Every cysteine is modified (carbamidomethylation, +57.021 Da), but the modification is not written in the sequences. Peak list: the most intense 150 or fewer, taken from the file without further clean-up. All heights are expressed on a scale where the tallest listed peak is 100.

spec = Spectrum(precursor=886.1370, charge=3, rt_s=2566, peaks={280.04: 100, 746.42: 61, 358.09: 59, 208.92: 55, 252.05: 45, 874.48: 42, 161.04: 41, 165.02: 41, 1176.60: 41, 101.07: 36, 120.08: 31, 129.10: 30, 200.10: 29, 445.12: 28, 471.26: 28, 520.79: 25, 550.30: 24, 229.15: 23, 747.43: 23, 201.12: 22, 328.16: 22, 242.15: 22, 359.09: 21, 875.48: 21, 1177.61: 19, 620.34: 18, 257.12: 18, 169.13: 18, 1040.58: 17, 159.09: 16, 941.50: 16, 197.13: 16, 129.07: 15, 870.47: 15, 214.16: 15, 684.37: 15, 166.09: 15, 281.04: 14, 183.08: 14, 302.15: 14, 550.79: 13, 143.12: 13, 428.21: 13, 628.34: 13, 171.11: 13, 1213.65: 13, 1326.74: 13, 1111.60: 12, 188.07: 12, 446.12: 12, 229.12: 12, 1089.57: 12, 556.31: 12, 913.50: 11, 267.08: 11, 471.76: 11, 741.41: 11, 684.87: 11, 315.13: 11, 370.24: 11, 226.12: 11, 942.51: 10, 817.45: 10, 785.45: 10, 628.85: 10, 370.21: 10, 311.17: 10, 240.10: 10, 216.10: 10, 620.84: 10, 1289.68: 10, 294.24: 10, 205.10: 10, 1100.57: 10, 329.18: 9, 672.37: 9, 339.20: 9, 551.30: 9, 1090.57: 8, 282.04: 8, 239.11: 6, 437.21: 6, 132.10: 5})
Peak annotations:
166.09  y1+
437.21  y3+
550.30  y4+
746.42  y6+
817.45  y7+
874.48  y8+
1089.57  y10+
1176.60  y11+
1289.68  y12+
628.34  b5+
870.47  b7+
941.50  b8+
471.26  b8++
1040.58  b9+
520.79  b9++
1111.60  b10+
556.31  b10++
620.34  b11++
684.37  b12++
913.50  a8+
226.12  internal GAP
242.15  internal AVA
257.12  internal QGA
311.17  internal QIS-H2O
328.16  internal AQQ
329.18  internal QIS
370.21  internal QQI
101.07  Q immonium
120.08  F immonium
471.76  b8++ iso1
551.30  y4+ iso1
620.84  b11++ iso1
684.87  b12++ iso1
747.43  y6+ iso1
875.48  y8+ iso1
942.51  b8+ iso1
1090.57  y10+ iso1
1177.61  y11+ iso1
Call: KRVEDIEAVAQQISSQGAPVLRDF
Confidence: 99%
Competing matches: none
PTMs: none | Molecular formula: C115H190N34O38 | Calculated monoisotopic mass: 2655.3980 Da | Bonds covered: 15 of 23 | Order not shown by the fragments: K1-D5, I6-E7, S15-Q16, P19-V20, R22-D23

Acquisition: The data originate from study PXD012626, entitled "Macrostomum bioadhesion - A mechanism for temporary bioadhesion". The sample was obtained from Macrostomum lignano. Conditions of this sample: strain: DV1; material: adhesive footprints. Proteolytic enzyme: chymotrypsin. Acquisition: HCD on Q Exactive.